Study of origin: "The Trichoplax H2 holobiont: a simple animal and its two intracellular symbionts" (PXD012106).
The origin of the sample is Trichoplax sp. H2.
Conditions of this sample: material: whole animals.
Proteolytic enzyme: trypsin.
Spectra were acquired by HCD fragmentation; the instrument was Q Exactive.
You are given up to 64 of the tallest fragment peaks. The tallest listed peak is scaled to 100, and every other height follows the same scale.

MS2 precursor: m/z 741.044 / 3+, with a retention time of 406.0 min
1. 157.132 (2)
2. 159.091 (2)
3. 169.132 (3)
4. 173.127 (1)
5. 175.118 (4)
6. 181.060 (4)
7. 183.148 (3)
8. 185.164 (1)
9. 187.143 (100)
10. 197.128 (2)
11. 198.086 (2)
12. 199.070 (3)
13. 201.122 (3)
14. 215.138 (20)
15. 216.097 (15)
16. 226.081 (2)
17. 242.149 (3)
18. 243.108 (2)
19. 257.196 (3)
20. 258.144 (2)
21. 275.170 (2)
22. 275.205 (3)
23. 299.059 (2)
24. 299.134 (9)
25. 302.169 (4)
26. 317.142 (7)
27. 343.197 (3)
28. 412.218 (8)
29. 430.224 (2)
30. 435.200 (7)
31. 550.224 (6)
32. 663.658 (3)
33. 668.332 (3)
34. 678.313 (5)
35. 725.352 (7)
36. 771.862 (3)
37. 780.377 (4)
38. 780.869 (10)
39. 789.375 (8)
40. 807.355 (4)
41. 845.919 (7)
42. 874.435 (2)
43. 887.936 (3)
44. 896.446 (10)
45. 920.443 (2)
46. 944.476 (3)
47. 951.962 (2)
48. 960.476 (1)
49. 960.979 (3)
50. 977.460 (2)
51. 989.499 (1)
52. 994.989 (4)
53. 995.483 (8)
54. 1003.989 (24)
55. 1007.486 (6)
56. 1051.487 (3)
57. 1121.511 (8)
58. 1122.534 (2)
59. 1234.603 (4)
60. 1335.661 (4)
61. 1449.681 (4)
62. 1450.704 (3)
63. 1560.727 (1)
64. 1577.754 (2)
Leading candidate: TISQTIQNTLNSLEKDC[Carbamidomethyl]QK, probability 0.99
PTMs: carbamidomethylation on C17
Elemental formula: C91H157N27O35S
Explained intensity: 86%
Bond coverage: 16 of 18
Order not shown by the fragments: T1-I2, Q18-K19
Explained peaks:
- internal IS-28, 173.13
- a2, 187.14
- b2-18, 197.13
- internal SQ-18, 198.09
- internal IS, 201.12
- b2, 215.14
- internal SQ, 216.10
- internal IQ, 242.15
- internal QN, 243.11
- y2-17, 258.14
- y2, 275.17
- internal SQT-18, 299.13
- b3, 302.17
- internal SQT, 317.14
- internal QTI, 343.20
- b4-18, 412.22
- b4, 430.22
- y3, 435.20
- y4, 550.22
- y11^2, 668.33
- y5, 678.31
- y12^2, 725.35
- y13-18^2, 780.38
- y13-17^2, 780.87
- y13^2, 789.38
- y6, 807.36
- y14^2, 845.92
- y15-17^2, 887.94
- y15^2, 896.45
- y7, 920.44
- y16-17^2, 951.96
- y16^2, 960.48
- y16^2 isotope, 960.98
- y17-18^2, 994.99
- y17-17^2, 995.48
- y17^2, 1003.99
- y8, 1007.49
- y9, 1121.51
- y10, 1234.60
- y11, 1335.66
- y12, 1449.68
- y13-17, 1560.73
- y13, 1577.75